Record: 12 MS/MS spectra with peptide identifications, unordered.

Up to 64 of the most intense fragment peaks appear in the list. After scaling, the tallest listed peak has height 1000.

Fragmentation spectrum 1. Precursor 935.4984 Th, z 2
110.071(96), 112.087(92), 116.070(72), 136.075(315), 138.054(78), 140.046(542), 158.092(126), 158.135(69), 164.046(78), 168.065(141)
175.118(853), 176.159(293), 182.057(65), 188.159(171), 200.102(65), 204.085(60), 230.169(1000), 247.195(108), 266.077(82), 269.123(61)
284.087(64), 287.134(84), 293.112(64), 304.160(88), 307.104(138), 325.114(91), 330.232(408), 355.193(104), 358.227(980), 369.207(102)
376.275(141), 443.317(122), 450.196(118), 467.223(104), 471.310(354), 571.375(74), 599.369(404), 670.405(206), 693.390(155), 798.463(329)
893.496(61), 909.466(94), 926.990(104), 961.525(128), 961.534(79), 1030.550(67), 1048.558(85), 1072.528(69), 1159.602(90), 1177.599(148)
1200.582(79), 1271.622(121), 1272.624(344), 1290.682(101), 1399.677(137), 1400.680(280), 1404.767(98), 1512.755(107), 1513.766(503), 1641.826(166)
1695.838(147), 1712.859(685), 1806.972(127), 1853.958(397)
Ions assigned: 175.12 is y1 +R | 304.16 is y2 +E | 467.22 is y3 +Y | 693.39 is y5 +LL | 909.47 is y7 +SE | 1072.53 is y8 +Y | 1200.58 is y9 +Q | 1271.62 is y10 +A | 1399.68 is y11 +Q | 1512.76 is y12 +L | 358.23 is b1 +(+229.16)-Q | 471.31 is b2 +L | 599.37 is b3 +Q | 670.41 is b4 +A | 798.46 is b5 +Q | 961.53 is b6 +Y | 1048.56 is b7 +S | 1177.60 is b8 +E | 1290.68 is b9 +L | 158.09 is y1-NH3 | 287.13 is y2-NH3 | 450.20 is y3-NH3 | 1030.55 is b7-H2O | 330.23 is a1 | 443.32 is a2 | 571.38 is a3 | 926.99 is parent-NH3++ | 200.10 is internal QA | 293.11 is internal YE | 112.09 is immonium R-NH3 | 136.08 is immonium Y | 230.17 is intact tag
Shortlist:
1) (+229.16)-QLQAQYSELLYER (0.99)
Monoisotopic mass: 1868.9835 Da

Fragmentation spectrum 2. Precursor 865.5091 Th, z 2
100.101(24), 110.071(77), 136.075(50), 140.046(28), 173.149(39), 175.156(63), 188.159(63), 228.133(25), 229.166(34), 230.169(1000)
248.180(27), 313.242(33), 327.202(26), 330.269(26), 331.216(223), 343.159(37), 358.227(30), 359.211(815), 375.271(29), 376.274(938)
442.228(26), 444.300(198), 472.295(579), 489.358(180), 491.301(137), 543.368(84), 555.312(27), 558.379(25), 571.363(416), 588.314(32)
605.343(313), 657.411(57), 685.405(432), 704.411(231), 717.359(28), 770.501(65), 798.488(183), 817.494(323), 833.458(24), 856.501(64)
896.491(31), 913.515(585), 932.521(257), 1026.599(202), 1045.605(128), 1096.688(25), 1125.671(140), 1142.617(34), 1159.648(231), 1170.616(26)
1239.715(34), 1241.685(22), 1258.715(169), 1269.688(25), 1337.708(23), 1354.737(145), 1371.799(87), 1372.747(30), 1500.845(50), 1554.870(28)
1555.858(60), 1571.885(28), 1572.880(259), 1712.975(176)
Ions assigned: 376.27 is y1 +K(+229.16) | 491.30 is y2 +D | 605.34 is y3 +N | 704.41 is y4 +V | 817.49 is y5 +I | 932.52 is y6 +D | 1045.61 is y7 +I | 1159.65 is y8 +N | 1258.72 is y9 +V | 1371.80 is y10 +I | 359.21 is b1 +(+229.16)-E | 472.30 is b2 +I | 571.36 is b3 +V | 685.41 is b4 +N | 798.49 is b5 +I | 913.52 is b6 +D | 1026.60 is b7 +I | 1125.67 is b8 +V | 1239.72 is b9 +N | 1354.74 is b10 +D | 588.31 is y3-NH3 | 1142.62 is y8-NH3 | 1241.69 is y9-NH3 | 896.49 is b6-NH3 | 1337.71 is b10-NH3 | 331.22 is a1 | 444.30 is a2 | 543.37 is a3 | 657.41 is a4 | 856.50 is parent-H2O++ | 228.13 is internal NI | 327.20 is internal IVN | 343.16 is internal NID | 442.23 is internal VNID | 230.17 is intact tag
Shortlist:
1) (+229.16)-EIVNIDIVNDK(+229.16) (0.99)
Monoisotopic mass: 1729.0027 Da

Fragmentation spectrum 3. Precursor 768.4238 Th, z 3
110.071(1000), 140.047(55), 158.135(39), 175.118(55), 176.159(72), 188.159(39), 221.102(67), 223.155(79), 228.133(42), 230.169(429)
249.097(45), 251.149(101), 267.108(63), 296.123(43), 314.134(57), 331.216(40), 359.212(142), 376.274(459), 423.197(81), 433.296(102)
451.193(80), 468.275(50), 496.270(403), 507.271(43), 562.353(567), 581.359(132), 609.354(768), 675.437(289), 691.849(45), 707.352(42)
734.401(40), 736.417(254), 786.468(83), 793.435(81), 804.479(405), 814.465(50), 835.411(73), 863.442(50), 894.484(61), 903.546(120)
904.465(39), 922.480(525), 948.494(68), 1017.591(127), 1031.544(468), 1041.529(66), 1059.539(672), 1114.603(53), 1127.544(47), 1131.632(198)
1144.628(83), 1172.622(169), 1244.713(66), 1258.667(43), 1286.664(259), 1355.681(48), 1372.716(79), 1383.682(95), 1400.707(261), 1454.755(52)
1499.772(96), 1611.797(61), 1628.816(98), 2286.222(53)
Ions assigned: 376.27 is y1 +K(+229.16) | 562.35 is y2 +W | 675.44 is y3 +I | 804.48 is y4 +E | 903.55 is y5 +V | 1017.59 is y6 +N | 1131.63 is y7 +N | 1244.71 is y8 +L | 359.21 is b1 +(+229.16)-E | 496.27 is b2 +H | 609.35 is b3 +I | 793.44 is b5 +PS | 922.48 is b6 +E | 1059.54 is b7 +H | 1172.62 is b8 +L | 1286.66 is b9 +N | 1400.71 is b10 +N | 1499.77 is b11 +V | 1628.82 is b12 +E | 786.47 is y4-H2O | 1114.60 is y7-NH3 | 904.47 is b6-H2O | 1041.53 is b7-H2O | 1383.68 is b10-NH3 | 691.85 is b10-H2O++ | 1611.80 is b12-NH3 | 331.22 is a1 | 468.28 is a2 | 581.36 is a3 | 894.48 is a6 | 1031.54 is a7 | 1144.63 is a8 | 1258.67 is a9 | 1372.72 is a10 | 223.16 is internal HI-CO | 228.13 is internal LN | 249.10 is internal EH-H2O | 251.15 is internal HI | 267.11 is internal EH | 296.12 is internal PSE-H2O | 314.13 is internal PSE | 451.19 is internal PSEH | 110.07 is immonium H | 230.17 is intact tag
Shortlist:
1) (+229.16)-EHIPSEHLNNVEIWK(+229.16) (0.99)
Monoisotopic mass: 2302.2476 Da

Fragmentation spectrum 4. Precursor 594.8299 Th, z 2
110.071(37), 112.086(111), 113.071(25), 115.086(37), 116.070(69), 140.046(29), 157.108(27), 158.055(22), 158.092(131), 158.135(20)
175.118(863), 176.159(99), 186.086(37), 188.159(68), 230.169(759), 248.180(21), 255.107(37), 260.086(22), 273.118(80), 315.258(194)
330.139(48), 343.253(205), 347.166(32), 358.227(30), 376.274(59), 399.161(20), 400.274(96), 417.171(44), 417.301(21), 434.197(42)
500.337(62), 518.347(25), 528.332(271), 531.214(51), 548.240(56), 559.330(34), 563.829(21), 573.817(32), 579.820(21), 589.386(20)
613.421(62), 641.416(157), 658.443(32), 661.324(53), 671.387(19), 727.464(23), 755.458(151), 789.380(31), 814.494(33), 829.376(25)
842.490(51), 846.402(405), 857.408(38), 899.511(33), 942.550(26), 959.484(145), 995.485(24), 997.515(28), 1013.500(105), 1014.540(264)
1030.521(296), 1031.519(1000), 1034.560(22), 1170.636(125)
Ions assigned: 175.12 is y1 +R | 347.17 is y3 +GD | 434.20 is y4 +S | 548.24 is y5 +N | 661.32 is y6 +L | 789.38 is y7 +Q | 846.40 is y8 +G | 343.25 is b1 +(+229.16)-I | 400.27 is b2 +G | 528.33 is b3 +Q | 641.42 is b4 +L | 755.46 is b5 +N | 842.49 is b6 +S | 899.51 is b7 +G | 1014.54 is b8 +D | 157.11 is y1-H2O | 158.09 is y1-NH3 | 273.12 is y2-NH3 | 330.14 is y3-NH3 | 417.17 is y4-NH3 | 531.21 is y5-NH3 | 829.38 is y8-NH3 | 997.52 is b8-NH3 | 315.26 is a1 | 500.34 is a3 | 613.42 is a4 | 727.46 is a5 | 814.49 is a6 | 186.09 is internal GQ | 260.09 is internal SGD | 112.09 is immonium R-NH3 | 230.17 is intact tag
Shortlist:
1) (+229.16)-IGQLNSGDR (0.99)
Monoisotopic mass: 1187.6461 Da

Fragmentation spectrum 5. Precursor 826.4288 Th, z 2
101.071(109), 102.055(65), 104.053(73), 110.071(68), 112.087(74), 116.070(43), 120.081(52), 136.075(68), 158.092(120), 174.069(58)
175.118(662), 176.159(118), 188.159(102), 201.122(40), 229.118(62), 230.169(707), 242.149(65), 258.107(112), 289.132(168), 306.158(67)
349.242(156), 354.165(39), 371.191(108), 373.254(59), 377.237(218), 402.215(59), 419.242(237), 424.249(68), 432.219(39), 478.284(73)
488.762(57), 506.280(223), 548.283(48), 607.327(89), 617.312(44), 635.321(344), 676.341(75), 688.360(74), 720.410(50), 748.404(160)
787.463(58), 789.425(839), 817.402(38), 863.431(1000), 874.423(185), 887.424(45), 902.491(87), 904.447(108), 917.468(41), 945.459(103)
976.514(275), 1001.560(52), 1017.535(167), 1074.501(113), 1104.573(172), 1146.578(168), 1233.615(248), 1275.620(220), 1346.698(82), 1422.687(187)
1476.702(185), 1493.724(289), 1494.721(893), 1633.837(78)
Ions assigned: 175.12 is y1 +R | 306.16 is y2 +M | 419.24 is y3 +L | 548.28 is y4 +E | 676.34 is y5 +Q | 789.43 is y6 +I | 904.45 is y7 +D | 1017.54 is y8 +I | 1146.58 is y9 +E | 1275.62 is y10 +E | 377.24 is b1 +(+229.16)-F | 506.28 is b2 +E | 635.32 is b3 +E | 748.40 is b4 +I | 863.43 is b5 +D | 976.51 is b6 +I | 1104.57 is b7 +Q | 1233.62 is b8 +E | 1346.70 is b9 +L | 158.09 is y1-NH3 | 289.13 is y2-NH3 | 402.22 is y3-NH3 | 887.42 is y7-NH3 | 617.31 is b3-H2O | 349.24 is a1 | 478.28 is a2 | 607.33 is a3 | 720.41 is a4 | 201.12 is internal ID-CO | 229.12 is internal ID | 242.15 is internal IQ | 258.11 is internal QE | 371.19 is internal IQE | 101.07 is immonium Q | 102.06 is immonium E | 104.05 is immonium M | 112.09 is immonium R-NH3 | 120.08 is immonium F | 230.17 is intact tag
Shortlist:
1) (+229.16)-FEEIDIQELMR (0.99)
Monoisotopic mass: 1650.8490 Da

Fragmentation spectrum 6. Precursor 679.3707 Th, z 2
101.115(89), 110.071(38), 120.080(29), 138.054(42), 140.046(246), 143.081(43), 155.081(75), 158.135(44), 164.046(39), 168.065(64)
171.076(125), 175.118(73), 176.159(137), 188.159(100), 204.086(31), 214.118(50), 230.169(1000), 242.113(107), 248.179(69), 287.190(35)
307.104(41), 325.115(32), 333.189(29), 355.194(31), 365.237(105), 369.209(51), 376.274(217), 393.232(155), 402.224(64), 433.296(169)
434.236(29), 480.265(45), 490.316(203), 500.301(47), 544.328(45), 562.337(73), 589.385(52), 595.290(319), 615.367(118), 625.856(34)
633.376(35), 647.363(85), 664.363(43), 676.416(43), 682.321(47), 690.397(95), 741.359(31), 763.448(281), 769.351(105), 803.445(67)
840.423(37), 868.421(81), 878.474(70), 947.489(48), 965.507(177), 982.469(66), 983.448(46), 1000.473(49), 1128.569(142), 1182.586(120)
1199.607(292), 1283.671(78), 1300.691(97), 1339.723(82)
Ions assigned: 376.27 is y1 +K(+229.16) | 490.32 is y2 +N | 589.39 is y3 +V | 676.42 is y4 +S | 763.45 is y5 +S | 878.47 is y6 +D | 965.51 is y7 +S | 393.23 is b1 +(+229.16)-Y | 480.27 is b2 +S | 595.29 is b3 +D | 682.32 is b4 +S | 769.35 is b5 +S | 868.42 is b6 +V | 982.47 is b7 +N | 947.49 is y7-H2O | 365.24 is a1 | 741.36 is a5 | 840.42 is a6 | 230.17 is intact tag
Shortlist:
1) (+229.16)-YSDSSVNK(+229.16) (0.99)
Monoisotopic mass: 1356.7291 Da

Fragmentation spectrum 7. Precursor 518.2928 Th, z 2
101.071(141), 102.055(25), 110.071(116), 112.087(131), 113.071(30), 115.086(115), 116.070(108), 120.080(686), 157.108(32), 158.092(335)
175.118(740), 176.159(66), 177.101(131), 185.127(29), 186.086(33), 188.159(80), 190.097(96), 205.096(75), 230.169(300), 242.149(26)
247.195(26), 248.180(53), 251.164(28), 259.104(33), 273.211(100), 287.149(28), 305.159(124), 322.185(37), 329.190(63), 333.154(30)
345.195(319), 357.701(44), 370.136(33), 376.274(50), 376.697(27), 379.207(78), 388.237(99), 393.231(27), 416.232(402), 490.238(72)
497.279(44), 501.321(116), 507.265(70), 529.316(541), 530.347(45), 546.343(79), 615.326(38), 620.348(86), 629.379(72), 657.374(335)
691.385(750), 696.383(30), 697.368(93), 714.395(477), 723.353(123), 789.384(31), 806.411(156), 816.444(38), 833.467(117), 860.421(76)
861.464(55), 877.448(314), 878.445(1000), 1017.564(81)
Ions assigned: 175.12 is y1 +R | 322.19 is y2 +F | 379.21 is y3 +G | 507.27 is y4 +Q | 620.35 is y5 +L | 691.39 is y6 +A | 345.20 is b1 +(+229.16)-D | 416.23 is b2 +A | 529.32 is b3 +L | 657.37 is b4 +Q | 714.40 is b5 +G | 861.46 is b6 +F | 157.11 is y1-H2O | 158.09 is y1-NH3 | 305.16 is y2-NH3 | 490.24 is y4-NH3 | 696.38 is b5-H2O | 697.37 is b5-NH3 | 388.24 is a2 | 501.32 is a3 | 629.38 is a4 | 833.47 is a6 | 177.10 is internal GF-CO | 185.13 is internal AL | 186.09 is internal QG | 205.10 is internal GF | 242.15 is internal LQ | 333.15 is internal QGF | 101.07 is immonium Q | 112.09 is immonium R-NH3 | 120.08 is immonium F | 230.17 is intact tag
Shortlist:
1) (+229.16)-DALQGFR (0.99)
Monoisotopic mass: 1034.5712 Da

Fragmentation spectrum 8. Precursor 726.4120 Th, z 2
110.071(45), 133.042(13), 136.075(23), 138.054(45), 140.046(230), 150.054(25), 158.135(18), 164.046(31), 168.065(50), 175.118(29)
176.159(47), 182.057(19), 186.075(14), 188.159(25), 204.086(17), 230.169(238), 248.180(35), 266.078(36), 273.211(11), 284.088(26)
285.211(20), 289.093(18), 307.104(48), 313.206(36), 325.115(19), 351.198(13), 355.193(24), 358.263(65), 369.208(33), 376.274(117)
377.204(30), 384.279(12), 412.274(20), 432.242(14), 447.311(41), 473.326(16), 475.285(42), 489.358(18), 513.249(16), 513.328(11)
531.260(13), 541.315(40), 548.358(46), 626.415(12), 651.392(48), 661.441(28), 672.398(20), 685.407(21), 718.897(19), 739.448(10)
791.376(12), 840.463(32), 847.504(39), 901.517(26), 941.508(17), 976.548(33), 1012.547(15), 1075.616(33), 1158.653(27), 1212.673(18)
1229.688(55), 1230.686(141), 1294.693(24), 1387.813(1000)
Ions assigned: 376.27 is y1 +K(+229.16) | 447.31 is y2 +A | 548.36 is y3 +T | 661.44 is y4 +I | 847.50 is y6 +GE | 976.55 is y7 +E | 1075.62 is y8 +V | 377.20 is b1 +(+229.16)-M(+15.99) | 791.38 is b5 | 358.26 is y1-H2O | 412.27 is b2-CH4SO | 541.32 is b3-CH4SO | 840.46 is b6-CH4SO | 941.51 is b7-CH4SO | 1012.55 is b8-CH4SO | 230.17 is intact tag
Shortlist:
1) (+229.16)-M(+15.99)VEGEITAK(+229.16) (0.90)
Monoisotopic mass: 1450.8107 Da

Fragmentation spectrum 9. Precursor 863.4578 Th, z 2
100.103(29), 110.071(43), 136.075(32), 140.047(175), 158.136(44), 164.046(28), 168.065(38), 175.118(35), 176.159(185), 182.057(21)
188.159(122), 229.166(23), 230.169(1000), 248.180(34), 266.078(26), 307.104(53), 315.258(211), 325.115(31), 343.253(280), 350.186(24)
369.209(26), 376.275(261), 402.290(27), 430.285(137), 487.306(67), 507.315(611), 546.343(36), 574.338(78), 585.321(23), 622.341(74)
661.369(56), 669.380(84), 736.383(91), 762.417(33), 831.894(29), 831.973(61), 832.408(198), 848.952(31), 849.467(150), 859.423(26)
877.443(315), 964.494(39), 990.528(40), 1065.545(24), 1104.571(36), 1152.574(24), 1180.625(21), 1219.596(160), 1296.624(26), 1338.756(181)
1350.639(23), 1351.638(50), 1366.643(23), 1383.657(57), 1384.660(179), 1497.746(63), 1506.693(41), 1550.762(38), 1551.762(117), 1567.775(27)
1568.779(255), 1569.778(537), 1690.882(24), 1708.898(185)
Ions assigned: 376.28 is y1 +K(+229.16) | 507.32 is y2 +M | 622.34 is y3 +D | 736.38 is y4 +N | 849.47 is y5 +I | 964.49 is y6 +D | 1065.55 is y7 +T | 1152.57 is y8 +S | 1296.62 is y10 +GS | 1383.66 is y11 +S | 343.25 is b1 +(+229.16)-L | 430.29 is b2 +S | 487.31 is b3 +G | 574.34 is b4 +S | 661.37 is b5 +S | 762.42 is b6 +T | 877.44 is b7 +D | 990.53 is b8 +I | 1104.57 is b9 +N | 1219.60 is b10 +D | 1350.64 is b11 +M | 1366.64 is y11-NH3 | 315.26 is a1 | 402.29 is a2 | 546.34 is a4 | 230.17 is intact tag
Shortlist:
1) (+229.16)-LSGSSTDINDMK(+229.16) (0.99)
Monoisotopic mass: 1724.9020 Da

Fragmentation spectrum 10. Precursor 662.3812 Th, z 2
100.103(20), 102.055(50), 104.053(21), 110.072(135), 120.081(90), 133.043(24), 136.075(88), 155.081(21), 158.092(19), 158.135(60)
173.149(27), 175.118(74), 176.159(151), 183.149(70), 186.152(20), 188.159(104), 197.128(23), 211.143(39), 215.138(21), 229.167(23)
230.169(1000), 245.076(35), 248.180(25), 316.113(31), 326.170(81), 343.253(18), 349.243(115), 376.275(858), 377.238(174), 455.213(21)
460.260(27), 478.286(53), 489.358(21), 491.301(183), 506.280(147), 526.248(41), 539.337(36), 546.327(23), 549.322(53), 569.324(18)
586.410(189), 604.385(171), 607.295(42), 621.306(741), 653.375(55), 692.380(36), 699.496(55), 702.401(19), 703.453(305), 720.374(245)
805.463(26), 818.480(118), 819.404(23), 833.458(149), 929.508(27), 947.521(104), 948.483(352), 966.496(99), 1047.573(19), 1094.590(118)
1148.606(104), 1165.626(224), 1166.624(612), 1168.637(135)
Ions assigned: 376.28 is y1 +K(+229.16) | 491.30 is y2 +D | 604.39 is y3 +L | 703.45 is y4 +V | 818.48 is y5 +D | 947.52 is y6 +E | 377.24 is b1 +(+229.16)-F | 506.28 is b2 +E | 621.31 is b3 +D | 720.37 is b4 +V | 833.46 is b5 +L | 948.48 is b6 +D | 929.51 is y6-H2O | 349.24 is a1 | 478.29 is a2 | 692.38 is a4 | 805.46 is a5 | 653.38 is parent-H2O++ | 245.08 is internal ED | 102.06 is immonium E | 120.08 is immonium F | 230.17 is intact tag
Shortlist:
1) (+229.16)-FEDVLDK(+229.16) (0.99)
Monoisotopic mass: 1322.7488 Da

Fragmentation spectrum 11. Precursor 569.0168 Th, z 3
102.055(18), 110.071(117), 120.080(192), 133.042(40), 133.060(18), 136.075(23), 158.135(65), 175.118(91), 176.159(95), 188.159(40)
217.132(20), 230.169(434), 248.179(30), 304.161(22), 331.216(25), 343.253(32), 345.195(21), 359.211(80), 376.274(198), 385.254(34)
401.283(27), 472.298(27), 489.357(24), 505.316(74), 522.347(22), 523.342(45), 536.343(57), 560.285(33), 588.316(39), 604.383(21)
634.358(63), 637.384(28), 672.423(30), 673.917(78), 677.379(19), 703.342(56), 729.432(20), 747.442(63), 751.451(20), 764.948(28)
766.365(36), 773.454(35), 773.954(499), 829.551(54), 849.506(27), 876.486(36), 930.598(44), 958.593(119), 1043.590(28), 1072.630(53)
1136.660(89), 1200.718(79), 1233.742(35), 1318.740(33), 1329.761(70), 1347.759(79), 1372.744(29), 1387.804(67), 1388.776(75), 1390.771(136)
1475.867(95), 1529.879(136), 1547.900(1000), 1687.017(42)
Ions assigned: 376.27 is y1 +K(+229.16) | 505.32 is y2 +E | 634.36 is y3 +E | 747.44 is y4 +L | 876.49 is y5 +E | 1233.74 is y6 +K(+229.16) | 673.92 is y7++ +L | 359.21 is b1 +(+229.16)-E | 472.30 is b2 +L | 829.55 is b3 +K(+229.16) | 958.59 is b4 +E | 536.34 is b5++ +L | 1200.72 is b6 +E | 1329.76 is b7 +E | 729.43 is y4-H2O | 331.22 is a1 | 930.60 is a4 | 102.06 is immonium E | 230.17 is intact tag
Shortlist:
1) (+229.16)-ELK(+229.16)ELEEK(+229.16) (0.99)
Monoisotopic mass: 1704.0278 Da

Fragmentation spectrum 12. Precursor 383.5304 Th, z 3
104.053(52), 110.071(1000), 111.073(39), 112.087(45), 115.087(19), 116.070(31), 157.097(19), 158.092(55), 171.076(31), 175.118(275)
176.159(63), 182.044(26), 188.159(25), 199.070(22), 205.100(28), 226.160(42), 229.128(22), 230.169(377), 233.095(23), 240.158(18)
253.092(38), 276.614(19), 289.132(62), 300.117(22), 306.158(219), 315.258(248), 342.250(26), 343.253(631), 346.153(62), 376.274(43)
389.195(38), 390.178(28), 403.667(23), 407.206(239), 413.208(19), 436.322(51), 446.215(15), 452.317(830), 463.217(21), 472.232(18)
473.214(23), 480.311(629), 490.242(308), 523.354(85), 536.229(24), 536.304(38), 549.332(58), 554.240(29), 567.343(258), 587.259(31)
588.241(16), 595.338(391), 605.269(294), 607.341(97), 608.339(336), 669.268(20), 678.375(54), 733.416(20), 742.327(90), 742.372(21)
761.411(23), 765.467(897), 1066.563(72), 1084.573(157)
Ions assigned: 175.12 is y1 +R | 306.16 is y2 +M | 407.21 is y3 +T | 554.24 is y4 +M(+15.99) | 669.27 is y5 +D | 403.67 is y6++ +H | 343.25 is b1 +(+229.16)-I | 480.31 is b2 +H | 595.34 is b3 +D | 742.37 is b4 +M(+15.99) | 158.09 is y1-NH3 | 289.13 is y2-NH3 | 389.20 is y3-H2O | 390.18 is y3-NH3 | 490.24 is y4-CH4SO | 536.23 is y4-H2O | 605.27 is y5-CH4SO | 742.33 is y6-CH4SO | 678.38 is b4-CH4SO | 413.21 is b5-H2O++ | 315.26 is a1 | 452.32 is a2 | 567.34 is a3 | 205.10 is internal TM-CO | 233.10 is internal TM | 253.09 is internal HD | 104.05 is immonium M | 110.07 is immonium H | 112.09 is immonium R-NH3 | 230.17 is intact tag | 111.07 is immonium H iso1
Shortlist:
1) (+229.16)-IHDM(+15.99)TMR (0.99)
Monoisotopic mass: 1147.5681 Da

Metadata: Sample organism: Nematostella vectensis. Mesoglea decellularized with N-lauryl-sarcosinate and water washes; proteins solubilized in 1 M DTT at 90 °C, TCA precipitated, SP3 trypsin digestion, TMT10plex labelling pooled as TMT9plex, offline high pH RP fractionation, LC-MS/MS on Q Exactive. The digestion used trypsin. Acquired on Q Exactive.